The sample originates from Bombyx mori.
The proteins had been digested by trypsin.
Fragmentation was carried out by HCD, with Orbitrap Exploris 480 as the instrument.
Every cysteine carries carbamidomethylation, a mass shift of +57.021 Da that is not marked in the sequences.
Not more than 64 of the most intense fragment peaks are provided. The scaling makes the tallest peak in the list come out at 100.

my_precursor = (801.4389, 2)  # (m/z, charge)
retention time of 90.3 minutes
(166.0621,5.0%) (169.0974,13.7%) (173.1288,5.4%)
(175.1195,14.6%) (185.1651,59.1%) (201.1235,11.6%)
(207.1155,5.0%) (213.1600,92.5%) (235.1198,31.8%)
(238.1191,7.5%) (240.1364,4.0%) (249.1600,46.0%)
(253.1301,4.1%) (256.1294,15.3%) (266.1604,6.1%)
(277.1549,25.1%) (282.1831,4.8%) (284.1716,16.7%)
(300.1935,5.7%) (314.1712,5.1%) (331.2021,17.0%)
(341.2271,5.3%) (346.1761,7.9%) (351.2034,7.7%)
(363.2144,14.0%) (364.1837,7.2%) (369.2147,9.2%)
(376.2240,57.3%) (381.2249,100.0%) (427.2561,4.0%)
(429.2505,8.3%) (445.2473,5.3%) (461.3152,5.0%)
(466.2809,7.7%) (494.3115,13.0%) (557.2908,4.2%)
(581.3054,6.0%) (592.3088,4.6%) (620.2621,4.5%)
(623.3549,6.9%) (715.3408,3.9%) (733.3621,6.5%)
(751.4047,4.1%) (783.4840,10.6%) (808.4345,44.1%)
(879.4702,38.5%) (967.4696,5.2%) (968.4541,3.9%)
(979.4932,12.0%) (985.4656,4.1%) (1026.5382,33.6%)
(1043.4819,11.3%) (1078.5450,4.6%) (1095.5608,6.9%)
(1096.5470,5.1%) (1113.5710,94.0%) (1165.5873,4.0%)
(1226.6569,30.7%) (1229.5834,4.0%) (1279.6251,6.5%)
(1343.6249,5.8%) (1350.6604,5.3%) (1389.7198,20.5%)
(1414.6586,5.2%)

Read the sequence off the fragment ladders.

Precursor: m/z 801.4389; charge: 2+; neutral mass: 1600.863 Da.

For the y series, read from the C-terminus and start from water plus a proton (19.018):
y2 284.1716: +265.1538 = a gap, perhaps H + K
y3 381.2249: +97.0533 = P
y4 494.3115: +113.0866 = L/I
y5 623.3549: +129.0434 = E
y6 751.4047: +128.0498 = Q
y7 808.4345: +57.0298 = G
y8 879.4702: +71.0357 = A
y9 1026.5382: +147.0680 = F
y10 1113.5710: +87.0328 = S
y11 1226.6569: +113.0859 = L/I
y12 1389.7198: +163.0629 = Y
Whole peptide (MH+) minus the last y ion: 212.15 = a gap, perhaps L/I + V

Beginning at a proton (1.007), read the b ions from the N-terminus:
b2 213.1600: +212.1527 = a gap, perhaps L/I + V
b3 376.2240: +163.0640 = Y

Together the steps give [212.1527 Da]YLSFAGQELP[265.1538 Da], with each open stretch written as its mass. I and L are not distinguished.

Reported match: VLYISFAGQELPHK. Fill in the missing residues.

The gap of 212.1527 is VL, calculated 212.152.
The gap of 265.1538 is HK, calculated 265.154.
Peptide mass: 1600.861 Da (calculated).

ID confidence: confident, 99%
Annotation: 381.2249 -> y3; 1113.5710 -> y10; 213.1600 -> b2; 185.1651 -> a2; 376.2240 -> b3; 249.1600 -> int. LY-CO; 808.4345 -> y7; 879.4702 -> y8; 1026.5382 -> y9; 235.1198 -> int. PH; 1226.6569 -> y11; 277.1549 -> int. LY; 1389.7198 -> y12; 284.1716 -> y2; 363.2144 -> y3-H2O; 494.3115 -> y4; 201.1235 -> int. IS; 623.3549 -> y5; 1095.5608 -> y10-H2O; 266.1604 -> y2-H2O; 173.1288 -> int. IS-CO; 1096.5470 -> y10-NH3; 557.2908 -> y10++; 751.4047 -> y6